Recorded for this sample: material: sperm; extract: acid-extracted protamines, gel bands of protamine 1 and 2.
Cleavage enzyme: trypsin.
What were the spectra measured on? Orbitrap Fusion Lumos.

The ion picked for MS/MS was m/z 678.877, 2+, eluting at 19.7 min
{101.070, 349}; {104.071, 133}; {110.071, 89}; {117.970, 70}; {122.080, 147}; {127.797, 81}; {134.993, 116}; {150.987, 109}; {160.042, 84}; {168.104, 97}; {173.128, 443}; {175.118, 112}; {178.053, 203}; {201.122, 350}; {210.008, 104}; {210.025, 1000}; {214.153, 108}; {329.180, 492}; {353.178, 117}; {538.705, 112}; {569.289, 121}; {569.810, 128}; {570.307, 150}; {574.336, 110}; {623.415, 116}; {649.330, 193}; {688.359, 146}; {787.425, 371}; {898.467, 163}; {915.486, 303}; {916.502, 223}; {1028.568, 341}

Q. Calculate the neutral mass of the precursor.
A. First m/z − 1.00728, then × 2: 1355.739 Da.

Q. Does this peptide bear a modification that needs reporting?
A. None to report.

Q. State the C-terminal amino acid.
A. K (lysine).

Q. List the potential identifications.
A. SLQLQVDNQALK
Confidence: secure
Also possible: nothing close

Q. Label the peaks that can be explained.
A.
b3: 329.18
a2: 173.13
y7: 787.43
b2: 201.12
immonium Q: 101.07
y9: 1028.57
y8: 915.49
y10-NH3²⁺: 570.31
y6: 688.36
y10-H2O²⁺: 569.81